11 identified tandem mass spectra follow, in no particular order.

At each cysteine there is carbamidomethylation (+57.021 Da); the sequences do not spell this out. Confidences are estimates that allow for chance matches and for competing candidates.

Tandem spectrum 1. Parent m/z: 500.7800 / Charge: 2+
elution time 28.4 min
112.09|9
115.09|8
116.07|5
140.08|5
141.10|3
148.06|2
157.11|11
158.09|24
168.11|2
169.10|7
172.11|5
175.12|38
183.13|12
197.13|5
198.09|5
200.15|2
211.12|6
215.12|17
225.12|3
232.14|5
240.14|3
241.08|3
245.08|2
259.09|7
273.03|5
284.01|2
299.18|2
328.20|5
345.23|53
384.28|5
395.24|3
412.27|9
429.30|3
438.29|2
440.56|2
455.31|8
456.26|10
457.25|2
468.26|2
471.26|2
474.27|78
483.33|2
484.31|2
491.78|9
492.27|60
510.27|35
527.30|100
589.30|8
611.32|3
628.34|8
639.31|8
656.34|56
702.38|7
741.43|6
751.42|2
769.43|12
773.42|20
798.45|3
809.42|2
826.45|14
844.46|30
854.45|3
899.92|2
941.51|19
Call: RAALDELGR, 0.90
Ion assignments:
| m/z | ion |
|---|---|
| 112.09 | imm. R-NH3 |
| 157.11 | y(1)-H2O+ |
| 158.09 | y(1)-NH3+ |
| 175.12 | y(1)+ |
| 200.15 | a(2)+ |
| 211.12 | b(2)-NH3+ |
| 215.12 | y(2)-NH3+ |
| 232.14 | y(2)+ |
| 245.08 | internal DE |
| 299.18 | b(3)+ |
| 328.20 | y(3)-NH3+ |
| 345.23 | y(3)+ |
| 384.28 | a(4)+ |
| 395.24 | b(4)-NH3+ |
| 412.27 | b(4)+ |
| 456.26 | y(4)-H2O+ |
| 474.27 | y(4)+ |
| 491.78 | p-H2O++ |
| 492.27 | p-NH3++ |
| 510.27 | b(5)-NH3+ |
| 527.30 | b(5)+ |
| 589.30 | y(5)+ |
| 628.34 | a(6)+ |
| 639.31 | b(6)-NH3+ |
| 656.34 | b(6)+ |
| 702.38 | y(6)+ |
| 741.43 | a(7)+ |
| 751.42 | b(7)-H2O+ |
| 769.43 | b(7)+ |
| 773.42 | y(7)+ |
| 798.45 | a(8)+ |
| 809.42 | b(8)-NH3+ |
| 826.45 | b(8)+ |
| 844.46 | y(8)+ |

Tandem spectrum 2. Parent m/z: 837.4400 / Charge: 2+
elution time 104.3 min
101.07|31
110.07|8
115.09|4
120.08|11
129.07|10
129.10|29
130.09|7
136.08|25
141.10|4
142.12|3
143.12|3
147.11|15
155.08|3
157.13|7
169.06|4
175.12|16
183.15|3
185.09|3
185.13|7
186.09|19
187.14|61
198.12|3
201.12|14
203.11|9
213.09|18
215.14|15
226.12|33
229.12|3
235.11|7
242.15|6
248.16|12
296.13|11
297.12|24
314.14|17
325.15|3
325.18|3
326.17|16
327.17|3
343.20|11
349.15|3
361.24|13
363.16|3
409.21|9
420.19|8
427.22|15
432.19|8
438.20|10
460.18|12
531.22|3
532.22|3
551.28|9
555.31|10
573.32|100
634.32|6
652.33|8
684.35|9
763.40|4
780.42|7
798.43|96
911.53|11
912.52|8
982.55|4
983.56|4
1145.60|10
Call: TIQGQ[Deamidated]YAIPQPDLTK, 0.95
Ion assignments:
| m/z | ion |
|---|---|
| 101.07 | imm. Q |
| 129.10 | y(1)-H2O+ |
| 130.09 | y(1)-NH3+ |
| 136.08 | imm. Y |
| 147.11 | y(1)+ |
| 157.13 | internal AI-CO |
| 185.09 | internal PD-CO |
| 185.13 | internal AI |
| 186.09 | internal QG |
| 187.14 | a(2)+ |
| 198.12 | internal PQ-CO |
| 201.12 | internal DL-CO |
| 213.09 | internal PD |
| 215.14 | b(2)+ |
| 226.12 | internal PQ |
| 229.12 | internal DL |
| 235.11 | internal YA |
| 242.15 | internal IQ |
| 248.16 | y(2)+ |
| 325.18 | b(3)-H2O+ |
| 326.17 | b(3)-NH3+ |
| 343.20 | b(3)+ |
| 361.24 | y(3)+ |
| 427.22 | internal PDLT |
| 438.20 | internal PQPD |
| 551.28 | internal PQPDL |
| 555.31 | y(5)-H2O+ |
| 573.32 | y(5)+ |
| 652.33 | internal PQPDLT |
| 684.35 | y(6)-NH3+ |
| 780.42 | y(7)-H2O+ |
| 798.43 | y(7)+ |
| 911.53 | y(8)+ |
| 982.55 | y(9)+ |
| 983.56 | y(9)+ isotope |
| 1145.60 | y(10)+ |

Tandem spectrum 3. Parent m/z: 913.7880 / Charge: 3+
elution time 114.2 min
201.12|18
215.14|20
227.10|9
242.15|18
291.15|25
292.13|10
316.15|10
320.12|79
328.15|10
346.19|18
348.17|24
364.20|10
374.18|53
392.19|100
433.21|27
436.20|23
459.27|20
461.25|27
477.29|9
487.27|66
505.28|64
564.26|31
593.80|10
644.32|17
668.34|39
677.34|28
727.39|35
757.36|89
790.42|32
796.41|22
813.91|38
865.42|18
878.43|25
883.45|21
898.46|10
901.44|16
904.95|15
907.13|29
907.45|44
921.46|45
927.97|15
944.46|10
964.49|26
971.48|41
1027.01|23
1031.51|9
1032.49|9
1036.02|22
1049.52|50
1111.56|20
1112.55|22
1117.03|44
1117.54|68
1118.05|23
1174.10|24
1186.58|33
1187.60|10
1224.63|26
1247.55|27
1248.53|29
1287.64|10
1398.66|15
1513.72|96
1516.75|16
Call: [Acetyl]-LHTIYQSVELPETHQMLLQTCR, 0.99
Ion assignments:
| m/z | ion |
|---|---|
| 316.15 | internal SVE |
| 328.15 | internal PET |
| 436.20 | y(3)+ |
| 564.26 | y(4)+ |
| 593.80 | y(9)++ |
| 644.32 | y(10)++ |
| 677.34 | y(5)+ |
| 757.36 | y(12)++ |
| 790.42 | y(6)+ |
| 813.91 | y(13)++ |
| 878.43 | y(14)++ |
| 901.44 | b(15)-NH3++ |
| 921.46 | y(7)+ |
| 927.97 | y(15)++ |
| 971.48 | y(16)++ |
| 1027.01 | y(17)-NH3++ |
| 1031.51 | y(8)-H2O+ |
| 1032.49 | y(8)-NH3+ |
| 1049.52 | y(8)+ |
| 1117.03 | y(18)++ |
| 1117.54 | y(18)++ isotope |
| 1186.58 | y(9)+ |
| 1287.64 | y(10)+ |
| 1398.66 | y(11)-H2O+ |
| 1513.72 | y(12)+ |

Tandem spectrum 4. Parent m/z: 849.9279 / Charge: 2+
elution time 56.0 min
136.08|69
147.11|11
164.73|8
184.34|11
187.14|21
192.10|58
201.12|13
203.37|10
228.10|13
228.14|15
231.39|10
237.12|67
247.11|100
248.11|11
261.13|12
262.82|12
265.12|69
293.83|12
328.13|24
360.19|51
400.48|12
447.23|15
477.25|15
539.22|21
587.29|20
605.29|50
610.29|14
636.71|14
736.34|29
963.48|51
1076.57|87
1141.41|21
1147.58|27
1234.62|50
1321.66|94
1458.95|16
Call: YTISSALNLMQICKG, 0.90
Ion assignments:
| m/z | ion |
|---|---|
| 136.08 | imm. Y |
| 201.12 | internal IS |
| 228.14 | internal LN |
| 237.12 | a(2)+ |
| 247.11 | b(2)-H2O+ |
| 265.12 | b(2)+ |
| 360.19 | b(3)-H2O+ |
| 447.23 | b(4)-H2O+ |
| 477.25 | y(4)+ |
| 605.29 | b(6)-H2O+ |
| 736.34 | y(6)+ |
| 963.48 | y(8)+ |
| 1076.57 | y(9)+ |
| 1147.58 | y(10)+ |
| 1234.62 | y(11)+ |
| 1321.66 | y(12)+ |

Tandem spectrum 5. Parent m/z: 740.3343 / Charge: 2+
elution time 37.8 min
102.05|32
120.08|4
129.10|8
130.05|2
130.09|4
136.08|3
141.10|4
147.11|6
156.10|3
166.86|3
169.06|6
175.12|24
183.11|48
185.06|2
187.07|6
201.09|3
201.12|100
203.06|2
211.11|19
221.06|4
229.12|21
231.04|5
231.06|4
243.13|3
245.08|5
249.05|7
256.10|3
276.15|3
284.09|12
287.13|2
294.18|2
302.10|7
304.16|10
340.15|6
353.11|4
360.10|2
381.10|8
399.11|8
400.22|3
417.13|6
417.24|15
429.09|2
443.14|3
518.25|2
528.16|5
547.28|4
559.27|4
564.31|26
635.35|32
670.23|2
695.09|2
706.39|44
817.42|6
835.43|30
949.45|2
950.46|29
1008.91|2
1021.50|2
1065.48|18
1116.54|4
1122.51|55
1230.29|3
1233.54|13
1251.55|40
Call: Q[Deamidated]VEGDDEAAFLER, 0.99
Ion assignments:
| m/z | ion |
|---|---|
| 102.05 | a(1)+ |
| 120.08 | imm. F |
| 169.06 | internal EG-H2O |
| 175.12 | y(1)+ |
| 187.07 | internal EG |
| 201.12 | a(2)+ |
| 203.06 | internal DD-CO |
| 211.11 | b(2)-H2O+ |
| 229.12 | b(2)+ |
| 231.06 | internal DD |
| 243.13 | internal LE |
| 245.08 | internal DE |
| 284.09 | internal EGD-H2O |
| 287.13 | y(2)-NH3+ |
| 302.10 | internal EGD |
| 304.16 | y(2)+ |
| 340.15 | b(3)-H2O+ |
| 360.10 | internal DDE |
| 400.22 | y(3)-NH3+ |
| 417.13 | internal EGDD |
| 417.24 | y(3)+ |
| 547.28 | y(4)-NH3+ |
| 564.31 | y(4)+ |
| 635.35 | y(5)+ |
| 706.39 | y(6)+ |
| 817.42 | y(7)-H2O+ |
| 835.43 | y(7)+ |
| 950.46 | y(8)+ |
| 1065.48 | y(9)+ |
| 1122.51 | y(10)+ |
| 1233.54 | y(11)-H2O+ |
| 1251.55 | y(11)+ |

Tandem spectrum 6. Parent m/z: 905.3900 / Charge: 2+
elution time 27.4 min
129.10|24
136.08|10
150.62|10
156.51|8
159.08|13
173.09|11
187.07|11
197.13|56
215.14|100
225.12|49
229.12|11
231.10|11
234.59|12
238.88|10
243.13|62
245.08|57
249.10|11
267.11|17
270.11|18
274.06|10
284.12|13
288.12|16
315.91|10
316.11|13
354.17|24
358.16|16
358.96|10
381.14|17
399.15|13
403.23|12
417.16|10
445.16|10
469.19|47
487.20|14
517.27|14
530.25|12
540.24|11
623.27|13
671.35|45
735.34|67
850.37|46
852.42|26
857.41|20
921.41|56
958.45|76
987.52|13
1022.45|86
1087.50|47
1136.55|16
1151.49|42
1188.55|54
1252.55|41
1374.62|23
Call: ELEDATETADAM[Oxidation]NREV, 0.99
Ion assignments:
| m/z | ion |
|---|---|
| 159.08 | internal DA-CO |
| 173.09 | internal AT |
| 187.07 | internal DA |
| 215.14 | a(2)+ |
| 225.12 | b(2)-H2O+ |
| 229.12 | y(2)-H2O+ |
| 231.10 | internal TE |
| 243.13 | b(2)+ |
| 245.08 | internal ED |
| 270.11 | internal DAT-H2O |
| 288.12 | internal DAT |
| 316.11 | internal EDA |
| 354.17 | b(3)-H2O+ |
| 358.16 | internal LED |
| 403.23 | y(3)+ |
| 417.16 | internal EDAT |
| 469.19 | b(4)-H2O+ |
| 487.20 | b(4)+ |
| 517.27 | y(4)+ |
| 671.35 | y(6)-CH4SO+ |
| 735.34 | y(6)+ |
| 850.37 | y(7)+ |
| 857.41 | y(8)-CH4SO+ |
| 921.41 | y(8)+ |
| 958.45 | y(9)-CH4SO+ |
| 1022.45 | y(9)+ |
| 1087.50 | y(10)-CH4SO+ |
| 1151.49 | y(10)+ |
| 1188.55 | y(11)-CH4SO+ |
| 1252.55 | y(11)+ |

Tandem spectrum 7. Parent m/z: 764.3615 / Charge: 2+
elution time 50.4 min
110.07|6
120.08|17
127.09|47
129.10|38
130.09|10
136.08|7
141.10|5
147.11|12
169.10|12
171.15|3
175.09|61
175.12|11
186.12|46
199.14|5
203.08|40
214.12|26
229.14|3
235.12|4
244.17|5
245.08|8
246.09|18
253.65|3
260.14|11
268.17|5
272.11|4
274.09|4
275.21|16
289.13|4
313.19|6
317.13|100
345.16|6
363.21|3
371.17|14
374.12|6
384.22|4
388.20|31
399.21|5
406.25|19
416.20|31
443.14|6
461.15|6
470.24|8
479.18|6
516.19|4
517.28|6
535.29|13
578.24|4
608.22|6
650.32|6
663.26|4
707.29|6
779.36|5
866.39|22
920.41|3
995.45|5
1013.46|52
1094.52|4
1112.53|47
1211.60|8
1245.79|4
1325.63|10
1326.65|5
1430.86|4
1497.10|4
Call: AMNVVFSEDEMKK, 0.99
Ion assignments:
| m/z | ion |
|---|---|
| 120.08 | imm. F |
| 129.10 | y(1)-H2O+ |
| 130.09 | y(1)-NH3+ |
| 147.11 | y(1)+ |
| 171.15 | internal VV-CO |
| 175.09 | a(2)+ |
| 186.12 | internal NV-CO |
| 199.14 | internal VV |
| 203.08 | b(2)+ |
| 214.12 | internal NV |
| 245.08 | internal ED |
| 246.09 | internal MN |
| 260.14 | internal MK |
| 275.21 | y(2)+ |
| 289.13 | a(3)+ |
| 313.19 | internal NVV |
| 317.13 | b(3)+ |
| 345.16 | internal MNV |
| 374.12 | internal EDE |
| 388.20 | a(4)+ |
| 406.25 | y(3)+ |
| 416.20 | b(4)+ |
| 461.15 | internal SEDE |
| 479.18 | internal FSED |
| 517.28 | y(4)-H2O+ |
| 535.29 | y(4)+ |
| 650.32 | y(5)+ |
| 779.36 | y(6)+ |
| 866.39 | y(7)+ |
| 995.45 | y(8)-H2O+ |
| 1013.46 | y(8)+ |
| 1094.52 | y(9)-H2O+ |
| 1112.53 | y(9)+ |
| 1211.60 | y(10)+ |
| 1325.63 | y(11)+ |

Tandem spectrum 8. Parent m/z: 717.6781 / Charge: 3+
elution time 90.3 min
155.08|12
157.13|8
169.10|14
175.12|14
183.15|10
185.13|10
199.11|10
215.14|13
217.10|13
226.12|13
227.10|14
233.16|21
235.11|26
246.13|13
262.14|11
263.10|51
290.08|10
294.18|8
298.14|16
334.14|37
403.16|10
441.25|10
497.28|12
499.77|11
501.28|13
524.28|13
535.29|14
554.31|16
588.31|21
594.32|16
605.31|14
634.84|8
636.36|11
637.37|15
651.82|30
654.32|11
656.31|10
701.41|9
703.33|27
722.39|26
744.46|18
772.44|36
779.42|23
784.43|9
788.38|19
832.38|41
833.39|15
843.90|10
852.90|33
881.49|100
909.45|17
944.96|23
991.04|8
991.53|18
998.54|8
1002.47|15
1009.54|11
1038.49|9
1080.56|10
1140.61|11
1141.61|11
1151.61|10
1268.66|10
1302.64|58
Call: FDALECLPEDKEVLTEDK, 0.90
Ion assignments:
| m/z | ion |
|---|---|
| 235.11 | a(2)+ |
| 262.14 | y(2)+ |
| 263.10 | b(2)+ |
| 334.14 | b(3)+ |
| 403.16 | internal LEC |
| 605.31 | y(5)+ |
| 651.82 | y(11)++ |
| 788.38 | y(13)++ |
| 843.90 | y(14)-H2O++ |
| 852.90 | y(14)++ |
| 909.45 | y(15)++ |
| 944.96 | y(16)++ |
| 1002.47 | y(17)++ |
| 1302.64 | y(11)+ |

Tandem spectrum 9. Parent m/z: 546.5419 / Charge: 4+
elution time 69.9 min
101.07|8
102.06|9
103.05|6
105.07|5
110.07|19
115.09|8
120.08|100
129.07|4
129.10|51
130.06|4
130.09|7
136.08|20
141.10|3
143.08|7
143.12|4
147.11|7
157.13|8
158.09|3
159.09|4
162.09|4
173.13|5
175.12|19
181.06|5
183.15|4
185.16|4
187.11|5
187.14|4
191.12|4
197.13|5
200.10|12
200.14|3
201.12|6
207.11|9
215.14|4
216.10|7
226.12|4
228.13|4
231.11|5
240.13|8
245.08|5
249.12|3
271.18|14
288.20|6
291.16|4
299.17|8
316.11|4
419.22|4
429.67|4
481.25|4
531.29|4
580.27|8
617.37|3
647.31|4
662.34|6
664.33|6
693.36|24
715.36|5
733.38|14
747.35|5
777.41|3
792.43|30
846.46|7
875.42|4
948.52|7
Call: FSQFGTVEKAEIIADKQSGK, 0.90
Ion assignments:
| m/z | ion |
|---|---|
| 101.07 | imm. Q |
| 102.06 | imm. E |
| 120.08 | imm. F |
| 129.10 | y(1)-H2O+ |
| 130.09 | y(1)-NH3+ |
| 147.11 | y(1)+ |
| 187.11 | y(2)-NH3+ |
| 207.11 | a(2)+ |
| 291.16 | y(3)+ |
| 419.22 | y(4)+ |
| 662.34 | y(6)+ |
| 715.36 | y(7)-H2O+ |
| 733.38 | y(7)+ |
| 846.46 | y(8)+ |

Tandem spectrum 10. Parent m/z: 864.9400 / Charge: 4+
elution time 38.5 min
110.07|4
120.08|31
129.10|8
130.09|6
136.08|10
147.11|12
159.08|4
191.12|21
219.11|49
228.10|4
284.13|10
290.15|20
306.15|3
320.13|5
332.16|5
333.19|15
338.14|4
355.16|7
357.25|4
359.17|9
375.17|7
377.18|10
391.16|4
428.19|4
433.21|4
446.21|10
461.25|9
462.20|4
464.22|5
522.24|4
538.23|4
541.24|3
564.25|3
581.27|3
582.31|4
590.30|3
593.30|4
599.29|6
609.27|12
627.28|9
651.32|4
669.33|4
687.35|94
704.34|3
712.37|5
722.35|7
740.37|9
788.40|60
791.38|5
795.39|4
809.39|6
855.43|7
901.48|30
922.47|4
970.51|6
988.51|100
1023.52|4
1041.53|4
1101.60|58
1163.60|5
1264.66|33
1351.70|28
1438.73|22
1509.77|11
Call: [Acetyl]-KAGVETTTPSKQSNNKYAASSYLSLTPEQWK, 0.90
Ion assignments:
| m/z | ion |
|---|---|
| 129.10 | y(1)-H2O+ |
| 130.09 | y(1)-NH3+ |
| 136.08 | imm. Y |
| 147.11 | y(1)+ |
| 159.08 | internal AS |
| 306.15 | internal YAA |
| 320.13 | internal SSY-H2O |
| 333.19 | y(2)+ |
| 338.14 | internal SSY |
| 355.16 | internal PEQ |
| 461.25 | y(3)+ |
| 541.24 | internal PEQW |
| 590.30 | y(4)+ |
| 687.35 | y(5)+ |
| 788.40 | y(6)+ |
| 901.48 | y(7)+ |
| 970.51 | y(8)-H2O+ |
| 988.51 | y(8)+ |
| 1041.53 | y(18)-H2O++ |
| 1101.60 | y(9)+ |
| 1264.66 | y(10)+ |
| 1351.70 | y(11)+ |
| 1438.73 | y(12)+ |
| 1509.77 | y(13)+ |

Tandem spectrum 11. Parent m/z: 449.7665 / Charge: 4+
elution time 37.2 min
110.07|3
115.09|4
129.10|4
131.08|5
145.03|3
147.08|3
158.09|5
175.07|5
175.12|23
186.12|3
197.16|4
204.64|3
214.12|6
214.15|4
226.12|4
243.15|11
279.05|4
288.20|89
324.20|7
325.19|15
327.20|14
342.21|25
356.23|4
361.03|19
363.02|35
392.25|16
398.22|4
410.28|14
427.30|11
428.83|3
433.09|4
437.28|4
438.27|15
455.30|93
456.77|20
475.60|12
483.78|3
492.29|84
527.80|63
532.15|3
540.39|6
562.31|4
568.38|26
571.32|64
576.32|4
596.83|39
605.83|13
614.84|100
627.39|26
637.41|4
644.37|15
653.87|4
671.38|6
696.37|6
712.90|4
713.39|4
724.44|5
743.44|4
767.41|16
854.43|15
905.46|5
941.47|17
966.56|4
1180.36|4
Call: KNVIISSAAERPLEIR, 0.99
Ion assignments:
| m/z | ion |
|---|---|
| 147.08 | internal SS-CO |
| 158.09 | y(1)-NH3+ |
| 175.07 | internal SS |
| 175.12 | y(1)+ |
| 186.12 | internal NV-CO |
| 214.12 | internal NV |
| 226.12 | b(2)-NH3+ |
| 243.15 | b(2)+ |
| 288.20 | y(2)+ |
| 324.20 | b(3)-H2O+ |
| 325.19 | b(3)-NH3+ |
| 327.20 | internal NVI |
| 342.21 | b(3)+ |
| 392.25 | y(6)++ |
| 427.30 | a(4)+ |
| 438.27 | b(4)-NH3+ |
| 455.30 | b(4)+ |
| 456.77 | y(7)++ |
| 492.29 | y(8)++ |
| 527.80 | y(9)++ |
| 540.39 | a(5)+ |
| 562.31 | y(10)-H2O++ |
| 568.38 | b(5)+ |
| 571.32 | y(10)++ |
| 605.83 | y(11)-H2O++ |
| 614.84 | y(11)++ |
| 627.39 | y(5)+ |
| 637.41 | b(6)-H2O+ |
| 671.38 | y(12)++ |
| 724.44 | b(7)-H2O+ |

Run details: The sample under study is from Homo sapiens. Peptide fragmentation: HCD.